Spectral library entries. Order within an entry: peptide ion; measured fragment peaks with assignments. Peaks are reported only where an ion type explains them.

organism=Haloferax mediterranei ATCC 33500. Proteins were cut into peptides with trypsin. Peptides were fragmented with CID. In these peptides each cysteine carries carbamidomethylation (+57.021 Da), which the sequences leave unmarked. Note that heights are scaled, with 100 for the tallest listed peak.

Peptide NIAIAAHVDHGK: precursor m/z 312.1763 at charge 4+
<peaks>
(72.079, 7) "V immonium"
(84.080, 14) "K-NH3 immonium"
(86.096, 95) "L/I immonium"
(110.069, 15) "H immonium"
(187.108, 11) "y2-NH3"
(200.139, 100) "a2"
(201.140, 7) "a2 iso1"
(204.131, 13) "y2"
(228.138, 12) "b2"
(323.178, 8) "y3-H2O"
(346.675, 25) "y6(2+)"
(352.162, 7) "internal HVD"
(373.186, 11) "y7-H2O(2+)"
(377.877, 13) "y11(3+)"
(382.193, 19) "y7(2+)"
(417.710, 80) "y8(2+)"
(456.220, 16) "y4"
(465.251, 13) "y9-H2O(2+)"
(474.252, 16) "y9(2+)"
(509.775, 11) "y10(2+)"
(537.275, 11) "y5-H2O"
</peaks>
Probability: 0.90

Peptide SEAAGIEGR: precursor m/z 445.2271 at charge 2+
<peaks>
(60.044, 11) "a1"
(189.086, 58) "a2"
(199.072, 10) "b2-H2O"
(217.080, 100) "b2"
(270.102, 7) "b3-H2O"
(359.151, 19) "b4"
(361.184, 12) "y3"
(398.165, 8) "b5-H2O"
(457.242, 13) "y4-NH3"
(474.262, 9) "y4"
(531.287, 47) "y5"
(602.328, 25) "y6"
(673.358, 61) "y7"
</peaks>
Probability: 0.99